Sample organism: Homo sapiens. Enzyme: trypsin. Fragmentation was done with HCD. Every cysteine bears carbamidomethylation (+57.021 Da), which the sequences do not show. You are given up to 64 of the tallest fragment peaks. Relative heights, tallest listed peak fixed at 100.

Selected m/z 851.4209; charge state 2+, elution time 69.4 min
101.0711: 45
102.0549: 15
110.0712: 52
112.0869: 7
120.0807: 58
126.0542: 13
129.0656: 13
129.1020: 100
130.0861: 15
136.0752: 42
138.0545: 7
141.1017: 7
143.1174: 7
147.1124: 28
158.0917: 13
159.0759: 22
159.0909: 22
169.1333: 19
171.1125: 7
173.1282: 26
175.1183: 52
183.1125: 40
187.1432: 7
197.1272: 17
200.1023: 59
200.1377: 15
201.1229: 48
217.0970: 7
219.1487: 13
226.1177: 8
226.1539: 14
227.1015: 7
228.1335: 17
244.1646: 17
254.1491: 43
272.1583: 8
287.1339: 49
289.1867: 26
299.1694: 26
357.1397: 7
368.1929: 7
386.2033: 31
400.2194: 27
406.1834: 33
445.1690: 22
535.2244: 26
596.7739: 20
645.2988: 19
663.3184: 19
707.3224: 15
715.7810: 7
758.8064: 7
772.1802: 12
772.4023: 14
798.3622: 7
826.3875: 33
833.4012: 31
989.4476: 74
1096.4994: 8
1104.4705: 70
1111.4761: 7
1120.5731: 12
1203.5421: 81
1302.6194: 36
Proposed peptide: ISAQVVDYYKEACR [99%]
PTMs: only the fixed ones | Protein match: Tyrosine-protein phosphatase non-receptor type 23 (PTPN23, Q9H3S7) | Taxon: Homo sapiens
Explained peaks:
- 101.0711: immonium Q
- 102.0549: immonium E
- 112.0869: immonium R-NH3
- 136.0752: immonium Y
- 158.0917: y1-NH3
- 159.0759: int. SA
- 173.1282: a2
- 175.1183: y1
- 183.1125: b2-H2O
- 200.1023: int. AQ
- 200.1377: int. QV-CO
- 201.1229: b2
- 228.1335: int. QV
- 244.1646: a3
- 254.1491: b3-H2O
- 272.1583: b3
- 287.1339: int. SAQ
- 299.1694: int. AQV
- 386.2033: int. SAQV
- 400.2194: b4
- 406.1834: y3
- 535.2244: y4
- 663.3184: y5
- 707.3224: y11-NH3++
- 826.3875: y6
- 989.4476: y7
- 1104.4705: y8
- 1203.5421: y9
- 1302.6194: y10